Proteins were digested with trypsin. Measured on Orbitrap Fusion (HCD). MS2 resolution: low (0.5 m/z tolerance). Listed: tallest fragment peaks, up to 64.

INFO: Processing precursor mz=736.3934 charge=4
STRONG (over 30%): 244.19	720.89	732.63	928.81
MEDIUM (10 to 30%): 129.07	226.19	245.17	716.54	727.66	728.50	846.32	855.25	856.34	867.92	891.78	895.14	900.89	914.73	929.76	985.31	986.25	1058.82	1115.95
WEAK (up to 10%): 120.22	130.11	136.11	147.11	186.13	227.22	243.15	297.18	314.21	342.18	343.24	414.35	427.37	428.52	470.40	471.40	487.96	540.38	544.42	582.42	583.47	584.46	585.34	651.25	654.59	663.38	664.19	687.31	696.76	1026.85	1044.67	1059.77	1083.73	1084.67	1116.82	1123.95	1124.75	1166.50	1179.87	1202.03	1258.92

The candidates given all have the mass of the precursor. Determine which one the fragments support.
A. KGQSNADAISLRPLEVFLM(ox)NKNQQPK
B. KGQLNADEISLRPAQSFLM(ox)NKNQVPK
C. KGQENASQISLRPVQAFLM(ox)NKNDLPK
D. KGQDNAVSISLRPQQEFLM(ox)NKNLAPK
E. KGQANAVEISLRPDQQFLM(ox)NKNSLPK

B

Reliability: 0.99
Annotated peaks: Imm-F = 120.22; y1-H2O+ = 129.07; y1+ = 147.11; b2+ = 186.13; y2-H2O+ = 226.19; y2+ = 244.19; b3-NH3+ = 297.18; b3+ = 314.21; y7++ = 414.35; b4+ = 427.37; y4+ = 471.40; y8++ = 487.96; y9++ = 544.42; y5+ = 585.34; b12++ = 663.38; b16-H2O++ or b16-NH3++ = 846.32; b16++ = 855.25; b24+++ = 900.89; b17++ = 928.81; b18++ = 985.31; b19++ = 1058.82; b20++ = 1115.95; b21++ = 1179.87; y22++ = 1258.92